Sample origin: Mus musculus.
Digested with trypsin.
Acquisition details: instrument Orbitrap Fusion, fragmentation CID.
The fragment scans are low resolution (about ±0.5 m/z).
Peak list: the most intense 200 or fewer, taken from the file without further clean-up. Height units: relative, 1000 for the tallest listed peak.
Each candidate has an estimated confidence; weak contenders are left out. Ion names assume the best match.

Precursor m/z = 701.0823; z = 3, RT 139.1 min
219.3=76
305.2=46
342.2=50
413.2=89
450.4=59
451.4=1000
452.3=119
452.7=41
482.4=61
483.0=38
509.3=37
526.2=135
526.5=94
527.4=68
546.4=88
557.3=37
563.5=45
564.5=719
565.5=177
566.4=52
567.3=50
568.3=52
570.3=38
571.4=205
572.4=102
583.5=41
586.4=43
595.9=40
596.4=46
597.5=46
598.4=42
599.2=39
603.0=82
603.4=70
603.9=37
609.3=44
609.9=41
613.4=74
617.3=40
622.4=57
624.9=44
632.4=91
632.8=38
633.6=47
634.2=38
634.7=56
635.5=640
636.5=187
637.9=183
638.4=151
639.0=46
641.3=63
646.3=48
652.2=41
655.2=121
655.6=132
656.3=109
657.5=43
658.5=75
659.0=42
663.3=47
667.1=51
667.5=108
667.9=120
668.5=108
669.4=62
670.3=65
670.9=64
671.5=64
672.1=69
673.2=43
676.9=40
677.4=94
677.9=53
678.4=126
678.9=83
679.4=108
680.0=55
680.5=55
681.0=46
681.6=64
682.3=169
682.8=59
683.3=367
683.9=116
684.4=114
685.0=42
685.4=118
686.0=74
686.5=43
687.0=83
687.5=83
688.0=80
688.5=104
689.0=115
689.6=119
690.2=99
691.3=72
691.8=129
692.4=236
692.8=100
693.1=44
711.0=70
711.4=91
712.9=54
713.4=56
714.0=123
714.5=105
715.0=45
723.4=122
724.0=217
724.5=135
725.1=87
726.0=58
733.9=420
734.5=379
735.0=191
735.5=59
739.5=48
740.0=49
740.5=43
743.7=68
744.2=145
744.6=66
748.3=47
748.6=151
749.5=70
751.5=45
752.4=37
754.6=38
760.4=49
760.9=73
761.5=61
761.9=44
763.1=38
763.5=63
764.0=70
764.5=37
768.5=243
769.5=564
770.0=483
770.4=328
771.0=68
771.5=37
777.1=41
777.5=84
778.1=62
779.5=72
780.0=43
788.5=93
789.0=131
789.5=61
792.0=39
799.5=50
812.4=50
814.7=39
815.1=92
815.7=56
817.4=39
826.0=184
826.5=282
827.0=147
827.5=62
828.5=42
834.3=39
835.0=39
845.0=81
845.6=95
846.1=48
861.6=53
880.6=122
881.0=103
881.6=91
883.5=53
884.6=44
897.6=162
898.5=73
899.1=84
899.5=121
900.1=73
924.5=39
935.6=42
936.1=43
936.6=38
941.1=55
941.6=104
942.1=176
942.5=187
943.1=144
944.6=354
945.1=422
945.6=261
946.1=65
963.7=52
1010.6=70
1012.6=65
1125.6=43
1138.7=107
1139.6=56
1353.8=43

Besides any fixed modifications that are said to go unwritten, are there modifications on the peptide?
Yes, the peptide has an iTRAQ 8-plex tag on K16.

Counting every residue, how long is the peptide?
It has 16 residues.

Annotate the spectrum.
451.4 = y1, 564.5 = y2, 635.5 = y3, 748.6 = y4, 963.7 = y6, 603.0 = y8 2+, 667.5 = y9 2+, 724.0 = y10 2+, 788.5 = y11 2+, 845.0 = y12 2+, 880.6 = y13 2+, 944.6 = y14 2+, 342.2 = b3, 413.2 = b4, 526.2 = b5, 655.6 = b6, 768.5 = b7, 897.6 = b8, 1010.6 = b9, 1138.7 = b10, 1353.8 = b12, 677.4 = b12 2+, 733.9 = b13 2+, 769.5 = b14 2+, 826.0 = b15 2+, 638.4 = b6-NH3, 546.4 = y2-H2O or y7 2+, 452.3 = y1 isotope, 565.5 = y2 isotope, 636.5 = y3 isotope, 749.5 = y4 isotope, 898.5 = b8 isotope, 1139.6 = b10 isotope

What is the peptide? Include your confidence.
NVQALEIELQSQLALK[iTRAQ8plex] - 99%

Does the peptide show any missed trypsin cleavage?
No missed cleavages.

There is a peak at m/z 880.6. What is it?
Assignment for m/z 880.6: y13 2+, i.e. the last 13 residues (ALEIELQSQLALK), charge 2+.